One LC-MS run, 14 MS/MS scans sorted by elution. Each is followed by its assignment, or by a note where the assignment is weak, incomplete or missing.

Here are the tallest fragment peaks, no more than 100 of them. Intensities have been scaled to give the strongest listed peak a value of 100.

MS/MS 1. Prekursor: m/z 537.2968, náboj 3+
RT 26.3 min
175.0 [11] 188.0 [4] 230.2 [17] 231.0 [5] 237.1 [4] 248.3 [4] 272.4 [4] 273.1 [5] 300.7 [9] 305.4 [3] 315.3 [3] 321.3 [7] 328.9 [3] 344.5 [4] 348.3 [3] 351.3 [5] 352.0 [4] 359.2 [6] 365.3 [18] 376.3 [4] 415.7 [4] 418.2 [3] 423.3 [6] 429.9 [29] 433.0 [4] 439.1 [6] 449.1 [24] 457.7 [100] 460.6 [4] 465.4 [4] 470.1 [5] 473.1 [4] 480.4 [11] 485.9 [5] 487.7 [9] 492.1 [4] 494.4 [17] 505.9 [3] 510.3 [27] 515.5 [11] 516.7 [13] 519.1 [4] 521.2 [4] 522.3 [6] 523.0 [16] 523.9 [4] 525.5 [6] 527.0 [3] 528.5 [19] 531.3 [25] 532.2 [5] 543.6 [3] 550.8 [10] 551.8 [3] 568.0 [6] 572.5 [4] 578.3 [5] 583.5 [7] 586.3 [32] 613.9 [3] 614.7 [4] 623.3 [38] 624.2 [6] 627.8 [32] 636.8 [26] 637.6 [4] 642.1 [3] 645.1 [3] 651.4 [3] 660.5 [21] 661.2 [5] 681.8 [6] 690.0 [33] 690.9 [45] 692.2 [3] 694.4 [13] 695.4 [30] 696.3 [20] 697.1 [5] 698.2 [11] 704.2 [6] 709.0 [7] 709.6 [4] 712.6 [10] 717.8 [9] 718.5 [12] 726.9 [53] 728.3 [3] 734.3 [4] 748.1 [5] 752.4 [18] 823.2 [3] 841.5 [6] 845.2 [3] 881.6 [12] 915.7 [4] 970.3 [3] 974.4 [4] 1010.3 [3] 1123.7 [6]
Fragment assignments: y1 (175.0); b3++ (300.7); b4++ (365.3); b5++ (429.9); y3 (439.1); b6++ (494.4); y8++ (505.9); y4 (510.3); precursor-H2O+++ (531.3); b7++ (550.8); a3 (572.5); b8++ (586.3); y5 (623.3); y5 isotope (624.2); b9-H2O++ (627.8); b9++ (636.8); b4-NH3 (712.6); b10++ (718.5); y6 (752.4); y7 (881.6); y9 (1123.7)
Sequence: [+229.1629]-TRLEQ[+0.9840]EIATYR (0.99)
Calculated monoisotopic mass: 1608.8674 Da

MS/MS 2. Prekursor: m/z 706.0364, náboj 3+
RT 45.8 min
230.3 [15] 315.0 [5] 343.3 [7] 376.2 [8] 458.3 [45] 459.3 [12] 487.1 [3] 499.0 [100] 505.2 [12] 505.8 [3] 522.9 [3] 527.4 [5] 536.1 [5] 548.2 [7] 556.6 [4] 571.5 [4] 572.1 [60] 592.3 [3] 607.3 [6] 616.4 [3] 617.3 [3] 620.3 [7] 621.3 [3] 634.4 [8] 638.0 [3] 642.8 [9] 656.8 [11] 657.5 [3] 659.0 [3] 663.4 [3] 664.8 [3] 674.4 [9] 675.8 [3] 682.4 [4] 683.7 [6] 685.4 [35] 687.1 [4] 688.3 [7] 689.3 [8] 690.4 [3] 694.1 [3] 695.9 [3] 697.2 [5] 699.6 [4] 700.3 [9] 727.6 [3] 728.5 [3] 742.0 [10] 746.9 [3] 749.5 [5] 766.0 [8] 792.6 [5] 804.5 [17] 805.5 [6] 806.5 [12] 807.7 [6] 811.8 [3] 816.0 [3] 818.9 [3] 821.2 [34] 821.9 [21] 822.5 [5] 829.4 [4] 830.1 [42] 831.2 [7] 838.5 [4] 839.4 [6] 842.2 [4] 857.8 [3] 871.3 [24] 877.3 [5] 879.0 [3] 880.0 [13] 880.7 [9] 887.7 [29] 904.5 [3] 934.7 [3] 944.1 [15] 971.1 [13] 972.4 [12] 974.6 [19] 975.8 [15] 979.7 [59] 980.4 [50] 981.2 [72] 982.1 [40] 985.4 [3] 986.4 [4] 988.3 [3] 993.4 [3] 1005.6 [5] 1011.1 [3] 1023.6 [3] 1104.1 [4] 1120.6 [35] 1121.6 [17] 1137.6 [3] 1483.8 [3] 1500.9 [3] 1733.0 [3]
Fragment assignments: b1 (343.3); y1 (376.2); b2 (458.3); b2 isotope (459.3); y2 (505.2); b8++ (572.1); b9++ (607.3); y3-H2O (616.4); y10++ (620.3); y3 (634.4); b10++ (656.8); b11++ (685.4); precursor-H2O+++ (700.3); b12++ (742.0); b4 (749.5); y12++ (766.0); y5 (804.5); y5 isotope (805.5); b13++ (806.5); y13++ (830.1); b14++ (871.3); y14++ (887.7); y7 (974.6); b7 (1005.6)
Sequence: [+229.1629]-IDQYQGADAVGLEEK[+229.1629] with a sodium ion in place of a proton (+21.982 Da); the site is not settled (0.90)

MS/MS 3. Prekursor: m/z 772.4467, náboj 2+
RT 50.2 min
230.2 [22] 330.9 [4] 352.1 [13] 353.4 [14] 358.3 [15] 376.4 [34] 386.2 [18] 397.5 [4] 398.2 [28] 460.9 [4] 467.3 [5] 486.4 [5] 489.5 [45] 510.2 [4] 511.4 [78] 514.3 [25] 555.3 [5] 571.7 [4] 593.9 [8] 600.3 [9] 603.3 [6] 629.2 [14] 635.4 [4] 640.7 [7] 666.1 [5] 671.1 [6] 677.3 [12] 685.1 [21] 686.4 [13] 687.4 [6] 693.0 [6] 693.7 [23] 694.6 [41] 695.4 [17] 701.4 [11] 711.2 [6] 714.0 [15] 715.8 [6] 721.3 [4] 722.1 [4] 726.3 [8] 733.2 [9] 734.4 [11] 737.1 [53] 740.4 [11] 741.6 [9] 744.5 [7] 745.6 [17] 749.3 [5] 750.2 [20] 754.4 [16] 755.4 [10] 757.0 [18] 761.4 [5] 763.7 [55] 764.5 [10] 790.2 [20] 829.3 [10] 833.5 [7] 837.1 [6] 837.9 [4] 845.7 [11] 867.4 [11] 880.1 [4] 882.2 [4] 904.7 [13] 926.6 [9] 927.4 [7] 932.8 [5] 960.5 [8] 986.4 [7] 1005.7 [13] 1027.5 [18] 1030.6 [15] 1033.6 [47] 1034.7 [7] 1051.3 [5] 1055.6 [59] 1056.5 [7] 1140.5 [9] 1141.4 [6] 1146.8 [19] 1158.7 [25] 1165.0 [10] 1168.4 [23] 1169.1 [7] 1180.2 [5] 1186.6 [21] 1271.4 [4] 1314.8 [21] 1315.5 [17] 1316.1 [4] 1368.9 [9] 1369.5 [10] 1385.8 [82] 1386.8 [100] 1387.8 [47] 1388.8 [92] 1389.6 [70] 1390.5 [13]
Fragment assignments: a2 or y1-H2O (358.3); y1 (376.4); b2 (386.2); a3 (486.4); y2 (489.5); b3 (514.3); b4 (677.3); y4 (754.4); y4 isotope (755.4); precursor-H2O++ (763.7); y5 (867.4); b6 (904.7); y6 (1030.6); b7 (1055.6); b7 isotope (1056.5); y7 (1158.7)
Sequence: [+229.1629]-GVQYLNEIK[+229.1629] plus a sodium ion in place of a proton (+21.982 Da), site not determined (0.90)

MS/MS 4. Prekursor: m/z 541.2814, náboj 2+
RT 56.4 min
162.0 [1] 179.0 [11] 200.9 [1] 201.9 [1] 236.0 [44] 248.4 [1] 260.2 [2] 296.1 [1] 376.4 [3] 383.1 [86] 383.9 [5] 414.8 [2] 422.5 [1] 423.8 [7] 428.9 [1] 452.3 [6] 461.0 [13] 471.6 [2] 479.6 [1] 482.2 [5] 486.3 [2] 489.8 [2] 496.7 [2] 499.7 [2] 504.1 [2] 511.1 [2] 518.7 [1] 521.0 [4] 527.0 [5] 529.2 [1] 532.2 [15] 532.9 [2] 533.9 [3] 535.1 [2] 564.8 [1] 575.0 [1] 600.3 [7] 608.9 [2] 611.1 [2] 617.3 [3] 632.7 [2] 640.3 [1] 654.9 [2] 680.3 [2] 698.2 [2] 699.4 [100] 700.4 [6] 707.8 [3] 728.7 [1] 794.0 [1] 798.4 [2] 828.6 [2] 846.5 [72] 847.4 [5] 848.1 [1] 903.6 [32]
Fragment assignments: y1 (179.0); y2 (236.0); y3 (383.1); y3 isotope (383.9); y4 (482.2); precursor-H2O++ (532.2); b3 (600.3); b4 (699.4); b4 isotope (700.4); b5 (846.5); b5 isotope (847.4); b6 (903.6)
Sequence: [+229.1629]-LQEVFGC[+57.0215] (0.99)
Calculated monoisotopic mass: 1080.5477 Da
Cleavage: one end was not made by the enzyme

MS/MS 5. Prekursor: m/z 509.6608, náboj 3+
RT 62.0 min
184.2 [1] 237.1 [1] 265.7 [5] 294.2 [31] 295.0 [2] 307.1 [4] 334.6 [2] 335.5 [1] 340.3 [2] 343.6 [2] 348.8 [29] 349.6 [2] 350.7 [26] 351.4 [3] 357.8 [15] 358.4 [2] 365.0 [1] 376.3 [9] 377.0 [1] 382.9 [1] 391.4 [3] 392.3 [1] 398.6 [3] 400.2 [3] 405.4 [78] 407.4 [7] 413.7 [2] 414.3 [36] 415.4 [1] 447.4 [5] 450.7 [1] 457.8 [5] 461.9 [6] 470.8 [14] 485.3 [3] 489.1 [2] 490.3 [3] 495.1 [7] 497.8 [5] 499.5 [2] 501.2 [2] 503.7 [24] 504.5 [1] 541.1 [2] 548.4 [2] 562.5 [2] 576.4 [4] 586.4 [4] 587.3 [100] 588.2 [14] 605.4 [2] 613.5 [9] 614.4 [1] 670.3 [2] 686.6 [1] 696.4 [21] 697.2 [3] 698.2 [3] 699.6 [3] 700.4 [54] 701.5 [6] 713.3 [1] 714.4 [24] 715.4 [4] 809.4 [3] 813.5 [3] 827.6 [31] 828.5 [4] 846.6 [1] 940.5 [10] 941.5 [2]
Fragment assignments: y3++ (265.7); y4++ (294.2); b5-H2O++ (348.8); y5++ (350.7); b5++ (357.8); y1 (376.3); b6-H2O++ (405.4); y6++ (407.4); b2 or b6++ (414.3); y2 (447.4); y7++ (457.8); b7-H2O++ (461.9); b7++ (470.8); b3 (485.3); precursor-H2O+++ (503.7); b10++ (576.4); y4 (587.3); y4 isotope (588.2); b4 (613.5); b4 isotope (614.4); b5-H2O (696.4); b5-H2O isotope (697.2); y5 (700.4); y5 isotope (701.5); b5 (714.4); b5 isotope (715.4); y6 (813.5); b6 (827.6); b6 isotope (828.5); b7 (940.5); b7 isotope (941.5)
Sequence: [+229.1629]-IAAQTLLGT[-18.0106]AK[+229.1629] (0.85)
Calculated monoisotopic mass: 1525.9598 Da

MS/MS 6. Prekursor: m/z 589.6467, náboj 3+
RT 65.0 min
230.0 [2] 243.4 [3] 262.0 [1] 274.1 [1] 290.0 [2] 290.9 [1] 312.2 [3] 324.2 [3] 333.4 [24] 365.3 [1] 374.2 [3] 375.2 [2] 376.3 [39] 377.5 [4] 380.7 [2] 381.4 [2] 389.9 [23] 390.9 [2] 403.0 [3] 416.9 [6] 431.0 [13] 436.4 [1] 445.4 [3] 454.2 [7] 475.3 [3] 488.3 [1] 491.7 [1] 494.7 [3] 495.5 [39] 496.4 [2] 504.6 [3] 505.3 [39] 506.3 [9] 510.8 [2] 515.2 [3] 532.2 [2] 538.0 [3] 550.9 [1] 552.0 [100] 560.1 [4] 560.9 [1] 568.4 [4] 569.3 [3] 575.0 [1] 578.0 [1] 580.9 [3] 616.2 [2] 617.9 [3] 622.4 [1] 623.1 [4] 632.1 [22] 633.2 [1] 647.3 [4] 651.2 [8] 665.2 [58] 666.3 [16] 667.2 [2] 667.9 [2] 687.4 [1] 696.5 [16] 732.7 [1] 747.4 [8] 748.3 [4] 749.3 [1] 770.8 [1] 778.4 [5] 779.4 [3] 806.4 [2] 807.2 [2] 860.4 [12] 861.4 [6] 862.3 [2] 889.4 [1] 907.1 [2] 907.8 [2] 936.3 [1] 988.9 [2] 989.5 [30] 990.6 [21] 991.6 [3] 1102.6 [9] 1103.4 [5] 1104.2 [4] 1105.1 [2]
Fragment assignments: y3++ (333.4); b5++ (374.2); y1 (376.3); y4++ (389.9); b6++ (431.0); y5++ (454.2); b7++ (495.5); y2 (505.3); y2 isotope (506.3); b3 (515.2); b8++ (552.0); b9++ (632.1); y3-H2O (647.3); y3 (665.2); y3 isotope (666.3); b10++ (696.5); b5 (747.4); b5 isotope (748.3); y4 (778.4); b6 (860.4); b6 isotope (861.4); b7 (989.5); b7 isotope (990.6); b8 (1102.6); b8 isotope (1103.4)
Sequence: [+229.1629]-PGMTMIEIC[+57.0215]EK[+229.1629] (0.99)
Calculated monoisotopic mass: 1765.9182 Da

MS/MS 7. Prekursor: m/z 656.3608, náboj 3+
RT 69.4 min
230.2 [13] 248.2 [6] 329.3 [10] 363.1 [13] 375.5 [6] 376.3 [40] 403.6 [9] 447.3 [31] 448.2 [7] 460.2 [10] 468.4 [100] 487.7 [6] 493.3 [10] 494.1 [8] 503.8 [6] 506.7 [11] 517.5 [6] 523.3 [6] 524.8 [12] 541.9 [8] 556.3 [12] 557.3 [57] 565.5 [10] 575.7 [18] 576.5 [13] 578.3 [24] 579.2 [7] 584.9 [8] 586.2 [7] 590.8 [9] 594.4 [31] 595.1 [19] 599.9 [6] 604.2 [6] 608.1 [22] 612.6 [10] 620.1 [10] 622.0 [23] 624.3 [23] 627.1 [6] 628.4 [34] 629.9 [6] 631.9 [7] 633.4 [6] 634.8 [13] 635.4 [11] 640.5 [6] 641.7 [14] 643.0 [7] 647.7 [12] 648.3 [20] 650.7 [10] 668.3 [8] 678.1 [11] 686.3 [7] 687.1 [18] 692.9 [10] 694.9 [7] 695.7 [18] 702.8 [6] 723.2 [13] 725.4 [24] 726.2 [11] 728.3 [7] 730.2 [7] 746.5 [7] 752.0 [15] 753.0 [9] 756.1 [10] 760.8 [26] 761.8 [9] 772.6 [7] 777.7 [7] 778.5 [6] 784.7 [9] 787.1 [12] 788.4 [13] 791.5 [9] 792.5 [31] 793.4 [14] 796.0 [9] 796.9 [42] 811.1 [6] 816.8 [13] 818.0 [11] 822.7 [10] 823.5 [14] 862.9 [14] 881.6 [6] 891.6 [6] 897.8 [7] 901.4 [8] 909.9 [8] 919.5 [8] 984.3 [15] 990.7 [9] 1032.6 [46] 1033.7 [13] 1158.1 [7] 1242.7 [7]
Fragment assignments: y1 (376.3); y2 (447.3); y2 isotope (448.2); b9++ (460.2); y6++ (468.4); b5 (523.3); y7++ (524.8); b11-H2O++ (556.3); b11++ (565.5); y3 (594.4); b12++ (622.0); precursor-H2O+++ (650.7); y11++ (723.2); y4 (725.4); y4 isotope (726.2); b14-H2O++ (752.0); y12++ (791.5); b15++ (796.9); y14++ (891.6); b9 (919.5); b10 (1032.6); b10 isotope (1033.7); b12 (1242.7)
Sequence: NATVHPGLELPLMM[+15.9949]AK[+229.1629] (0.70); or NATVHPGLELPLM[+15.9949]MAK[+229.1629] (0.25)
The fragments leave the site open.

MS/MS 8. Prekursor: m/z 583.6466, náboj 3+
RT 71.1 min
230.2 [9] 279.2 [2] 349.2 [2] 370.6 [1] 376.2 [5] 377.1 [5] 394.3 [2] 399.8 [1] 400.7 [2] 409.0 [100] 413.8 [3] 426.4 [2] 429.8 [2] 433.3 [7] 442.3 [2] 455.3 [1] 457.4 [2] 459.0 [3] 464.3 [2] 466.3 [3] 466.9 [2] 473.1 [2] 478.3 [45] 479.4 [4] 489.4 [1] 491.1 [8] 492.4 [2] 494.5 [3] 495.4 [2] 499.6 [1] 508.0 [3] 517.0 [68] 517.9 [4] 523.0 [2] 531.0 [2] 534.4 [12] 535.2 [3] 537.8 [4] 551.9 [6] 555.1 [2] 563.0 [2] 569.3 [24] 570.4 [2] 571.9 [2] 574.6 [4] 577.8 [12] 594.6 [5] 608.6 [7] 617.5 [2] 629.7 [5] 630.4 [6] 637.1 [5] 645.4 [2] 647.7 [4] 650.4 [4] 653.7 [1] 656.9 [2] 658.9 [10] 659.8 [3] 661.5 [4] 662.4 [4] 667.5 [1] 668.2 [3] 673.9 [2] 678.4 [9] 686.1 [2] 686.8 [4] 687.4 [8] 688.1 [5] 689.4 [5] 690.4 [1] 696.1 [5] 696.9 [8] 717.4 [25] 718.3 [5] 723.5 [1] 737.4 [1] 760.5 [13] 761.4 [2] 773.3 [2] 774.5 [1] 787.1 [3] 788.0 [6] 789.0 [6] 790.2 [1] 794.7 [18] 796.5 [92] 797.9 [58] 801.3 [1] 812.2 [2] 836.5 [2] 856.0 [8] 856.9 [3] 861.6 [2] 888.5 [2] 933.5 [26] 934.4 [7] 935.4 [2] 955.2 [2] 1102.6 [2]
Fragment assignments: y1 (376.2); y2 (433.3); y6++ (466.3); b6++ (478.3); y7++ (517.0); y3 (534.4); y3 isotope (535.2); b7++ (551.9); precursor-H2O+++ (577.8); b9++ (658.9); b4 (717.4); b4 isotope (718.3); y5 (794.7); b7 (1102.6)
Sequence: [+229.1629]-FNPETDFLTGK[+229.1629] with a sodium ion in place of a proton (+21.982 Da) (unlocalised) (0.90)
Organism: Mus musculus

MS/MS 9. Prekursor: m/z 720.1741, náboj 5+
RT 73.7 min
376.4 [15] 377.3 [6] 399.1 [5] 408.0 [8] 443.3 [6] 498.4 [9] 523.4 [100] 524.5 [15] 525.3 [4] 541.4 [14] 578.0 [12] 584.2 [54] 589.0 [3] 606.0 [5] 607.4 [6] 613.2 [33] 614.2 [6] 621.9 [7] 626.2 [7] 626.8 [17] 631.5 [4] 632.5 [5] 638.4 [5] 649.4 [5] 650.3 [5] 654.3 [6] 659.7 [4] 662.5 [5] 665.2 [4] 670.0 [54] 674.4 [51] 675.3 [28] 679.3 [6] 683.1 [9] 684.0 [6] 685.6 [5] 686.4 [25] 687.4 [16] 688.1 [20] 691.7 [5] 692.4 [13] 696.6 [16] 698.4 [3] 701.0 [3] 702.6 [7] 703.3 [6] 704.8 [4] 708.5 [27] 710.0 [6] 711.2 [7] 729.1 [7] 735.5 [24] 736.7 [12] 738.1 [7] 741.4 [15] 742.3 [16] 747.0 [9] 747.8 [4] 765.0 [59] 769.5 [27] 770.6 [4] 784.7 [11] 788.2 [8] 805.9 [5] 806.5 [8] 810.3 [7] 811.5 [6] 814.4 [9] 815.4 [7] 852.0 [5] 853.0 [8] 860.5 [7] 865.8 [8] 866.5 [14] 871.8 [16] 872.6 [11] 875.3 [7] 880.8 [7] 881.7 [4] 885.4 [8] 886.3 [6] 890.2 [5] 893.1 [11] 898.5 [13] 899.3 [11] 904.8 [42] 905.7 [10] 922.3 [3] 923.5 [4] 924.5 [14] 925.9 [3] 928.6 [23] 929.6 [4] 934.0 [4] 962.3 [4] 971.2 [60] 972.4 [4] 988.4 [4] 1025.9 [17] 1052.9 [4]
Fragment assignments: y1 (376.4); y4++ (408.0); y2 (523.4); y2 isotope (524.5); b8++ (578.0); b13+++ (584.2); b14+++ (613.2); b10++ (683.1); y3 (686.4); y9++ (688.1); b11++ (747.0); b19+++ (784.7); y4 (814.4); b22+++ (904.8); b23+++ (928.6); b24+++ (971.2)
Sequence: [+229.1629]-RPASHQTFPLQQESGQTVEC[+57.0215]TVAQYFK[+229.1629] selected as M+1 (0.98)
Calculated monoisotopic mass: 3594.8295 Da

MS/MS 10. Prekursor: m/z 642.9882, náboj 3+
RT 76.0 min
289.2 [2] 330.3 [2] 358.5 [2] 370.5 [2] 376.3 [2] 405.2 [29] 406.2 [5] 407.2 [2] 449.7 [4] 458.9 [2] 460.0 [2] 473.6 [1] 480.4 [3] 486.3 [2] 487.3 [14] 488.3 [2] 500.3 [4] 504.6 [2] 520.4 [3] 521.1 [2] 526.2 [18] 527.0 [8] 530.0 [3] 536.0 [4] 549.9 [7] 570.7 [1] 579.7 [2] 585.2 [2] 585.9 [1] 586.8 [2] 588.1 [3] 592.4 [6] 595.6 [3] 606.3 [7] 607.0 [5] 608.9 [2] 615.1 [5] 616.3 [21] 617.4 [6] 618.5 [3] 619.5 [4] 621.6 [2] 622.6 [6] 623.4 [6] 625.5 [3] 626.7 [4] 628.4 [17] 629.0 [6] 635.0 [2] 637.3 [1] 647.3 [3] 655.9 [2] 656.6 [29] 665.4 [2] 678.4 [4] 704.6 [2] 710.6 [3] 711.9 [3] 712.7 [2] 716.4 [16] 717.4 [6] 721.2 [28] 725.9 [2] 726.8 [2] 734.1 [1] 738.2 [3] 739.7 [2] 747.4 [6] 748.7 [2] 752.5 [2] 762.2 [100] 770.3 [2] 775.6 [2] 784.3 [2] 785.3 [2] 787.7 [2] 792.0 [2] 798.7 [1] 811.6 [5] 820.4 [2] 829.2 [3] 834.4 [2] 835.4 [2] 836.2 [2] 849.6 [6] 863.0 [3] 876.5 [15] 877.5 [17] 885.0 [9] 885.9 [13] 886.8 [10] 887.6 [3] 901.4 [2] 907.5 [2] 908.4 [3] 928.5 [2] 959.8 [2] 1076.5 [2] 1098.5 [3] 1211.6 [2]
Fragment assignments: none made
Sequence: unidentified

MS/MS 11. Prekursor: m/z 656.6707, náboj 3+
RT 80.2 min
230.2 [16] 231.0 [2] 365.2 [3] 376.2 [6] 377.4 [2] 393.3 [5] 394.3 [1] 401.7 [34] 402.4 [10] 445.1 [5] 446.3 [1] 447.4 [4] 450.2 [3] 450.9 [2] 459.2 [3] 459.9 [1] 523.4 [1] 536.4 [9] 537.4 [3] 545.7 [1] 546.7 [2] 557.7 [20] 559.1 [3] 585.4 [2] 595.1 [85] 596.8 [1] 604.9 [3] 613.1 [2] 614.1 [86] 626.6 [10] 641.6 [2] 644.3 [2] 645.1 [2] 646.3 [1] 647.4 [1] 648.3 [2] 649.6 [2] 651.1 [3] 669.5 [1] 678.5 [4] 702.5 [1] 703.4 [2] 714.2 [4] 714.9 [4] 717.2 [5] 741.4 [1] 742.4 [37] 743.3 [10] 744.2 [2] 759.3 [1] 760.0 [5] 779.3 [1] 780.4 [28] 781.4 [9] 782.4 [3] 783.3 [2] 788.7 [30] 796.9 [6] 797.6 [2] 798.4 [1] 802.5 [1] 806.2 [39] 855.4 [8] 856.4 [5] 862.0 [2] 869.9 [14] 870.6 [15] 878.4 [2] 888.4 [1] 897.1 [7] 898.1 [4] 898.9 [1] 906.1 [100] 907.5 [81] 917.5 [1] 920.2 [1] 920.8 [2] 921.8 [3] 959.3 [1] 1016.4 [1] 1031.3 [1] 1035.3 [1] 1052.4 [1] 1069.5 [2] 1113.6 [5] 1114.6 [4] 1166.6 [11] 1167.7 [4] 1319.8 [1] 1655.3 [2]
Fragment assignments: none made
Sequence: no confident match

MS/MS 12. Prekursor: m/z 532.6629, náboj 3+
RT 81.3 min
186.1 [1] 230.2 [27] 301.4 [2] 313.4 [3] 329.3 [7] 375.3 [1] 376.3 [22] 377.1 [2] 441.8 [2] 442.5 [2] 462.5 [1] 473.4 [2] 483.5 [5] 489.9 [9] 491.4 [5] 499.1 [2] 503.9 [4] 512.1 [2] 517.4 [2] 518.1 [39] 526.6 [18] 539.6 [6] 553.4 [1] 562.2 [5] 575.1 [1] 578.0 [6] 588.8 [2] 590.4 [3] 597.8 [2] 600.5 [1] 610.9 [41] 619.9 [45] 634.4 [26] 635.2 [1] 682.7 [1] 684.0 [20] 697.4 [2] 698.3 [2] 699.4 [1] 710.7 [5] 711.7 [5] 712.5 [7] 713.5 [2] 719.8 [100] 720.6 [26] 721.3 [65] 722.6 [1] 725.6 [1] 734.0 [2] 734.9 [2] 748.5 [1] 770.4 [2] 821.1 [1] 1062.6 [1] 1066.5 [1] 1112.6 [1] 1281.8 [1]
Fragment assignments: none made
Sequence: unknown

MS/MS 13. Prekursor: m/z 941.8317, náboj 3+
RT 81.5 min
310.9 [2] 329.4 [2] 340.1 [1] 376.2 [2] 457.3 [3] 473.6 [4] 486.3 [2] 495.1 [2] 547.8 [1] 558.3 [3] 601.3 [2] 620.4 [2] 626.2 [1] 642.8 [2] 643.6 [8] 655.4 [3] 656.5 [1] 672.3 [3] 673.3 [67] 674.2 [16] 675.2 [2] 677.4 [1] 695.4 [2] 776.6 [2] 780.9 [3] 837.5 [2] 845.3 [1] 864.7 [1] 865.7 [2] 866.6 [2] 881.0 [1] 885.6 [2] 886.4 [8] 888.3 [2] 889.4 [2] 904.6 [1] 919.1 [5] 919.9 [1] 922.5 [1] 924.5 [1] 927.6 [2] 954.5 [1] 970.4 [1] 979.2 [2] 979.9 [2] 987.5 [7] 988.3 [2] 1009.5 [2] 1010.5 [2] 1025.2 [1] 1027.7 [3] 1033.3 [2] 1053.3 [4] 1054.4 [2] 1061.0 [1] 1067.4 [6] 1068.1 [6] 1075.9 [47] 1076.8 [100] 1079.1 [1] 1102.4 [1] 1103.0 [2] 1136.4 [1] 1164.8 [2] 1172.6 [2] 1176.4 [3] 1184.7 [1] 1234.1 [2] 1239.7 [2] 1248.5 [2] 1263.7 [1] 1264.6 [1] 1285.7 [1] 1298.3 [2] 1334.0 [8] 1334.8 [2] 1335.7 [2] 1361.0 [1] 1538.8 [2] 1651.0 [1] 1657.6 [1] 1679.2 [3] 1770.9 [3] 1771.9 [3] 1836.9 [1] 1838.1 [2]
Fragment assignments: none made
Sequence: unidentified

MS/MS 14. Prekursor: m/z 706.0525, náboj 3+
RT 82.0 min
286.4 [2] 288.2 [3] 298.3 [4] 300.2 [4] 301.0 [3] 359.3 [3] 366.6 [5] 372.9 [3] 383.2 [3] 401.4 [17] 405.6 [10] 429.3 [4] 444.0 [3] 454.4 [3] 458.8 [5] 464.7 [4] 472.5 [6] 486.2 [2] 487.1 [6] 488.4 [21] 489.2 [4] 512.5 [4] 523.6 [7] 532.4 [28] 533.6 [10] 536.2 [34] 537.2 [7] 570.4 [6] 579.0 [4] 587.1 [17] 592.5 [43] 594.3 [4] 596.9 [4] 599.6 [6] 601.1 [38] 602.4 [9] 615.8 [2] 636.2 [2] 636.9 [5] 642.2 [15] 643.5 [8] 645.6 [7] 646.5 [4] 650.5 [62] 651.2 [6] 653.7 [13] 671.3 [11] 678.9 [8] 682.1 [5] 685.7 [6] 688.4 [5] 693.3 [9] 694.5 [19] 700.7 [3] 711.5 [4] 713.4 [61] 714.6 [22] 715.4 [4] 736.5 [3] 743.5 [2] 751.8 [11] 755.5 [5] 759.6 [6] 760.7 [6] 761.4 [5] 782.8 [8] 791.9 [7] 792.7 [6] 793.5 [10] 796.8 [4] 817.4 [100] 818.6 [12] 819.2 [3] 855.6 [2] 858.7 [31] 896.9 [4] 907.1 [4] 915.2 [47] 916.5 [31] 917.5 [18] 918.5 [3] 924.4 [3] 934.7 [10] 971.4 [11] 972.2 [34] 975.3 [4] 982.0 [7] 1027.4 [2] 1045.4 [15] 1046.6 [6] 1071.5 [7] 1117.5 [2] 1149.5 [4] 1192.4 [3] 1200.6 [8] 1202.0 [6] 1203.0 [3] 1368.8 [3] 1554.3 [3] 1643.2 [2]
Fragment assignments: y2 (288.2); y3 or a3 (401.4); b3 (429.3); b4 (486.2); y4 (532.4); y4 isotope (533.6); b9++ (536.2); y10++ (596.9); b10++ (601.1); b11++ (650.5); y11++ (653.7); b12++ (678.9); y12-H2O++ (693.3); b6 (713.4); b6 isotope (714.6); b13++ (736.5); y13++ (759.6); y7 (817.4); y7 isotope (818.6); b15++ (858.7); b16++ (915.2); y8 (916.5); y8 isotope (917.5); b8 (924.4); b17++ (971.4); y9 (1045.4); y9 isotope (1046.6); b9 (1071.5); b10 (1200.6)
Sequence: [+229.1629]-AAGGLNPNFEVGDIMLIR (0.99)
Calculated monoisotopic mass: 2115.1349 Da
Cleavage: one end was not made by the enzyme

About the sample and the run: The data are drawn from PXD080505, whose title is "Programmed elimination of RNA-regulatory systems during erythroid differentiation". The study covers Homo sapiens and Mus musculus. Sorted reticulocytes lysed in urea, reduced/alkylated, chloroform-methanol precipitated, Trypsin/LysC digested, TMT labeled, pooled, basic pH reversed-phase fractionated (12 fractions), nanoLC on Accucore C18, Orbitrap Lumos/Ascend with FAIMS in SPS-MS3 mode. Sample conditions: material: sorted blood reticulocytes; method: TMT multiplexed, SPS-MS3 with FAIMS; fraction: BPRP fraction 09. Proteins were cut into peptides with trypsin. Frag. method: CID. Fragment m/z values are accurate only to about 0.5.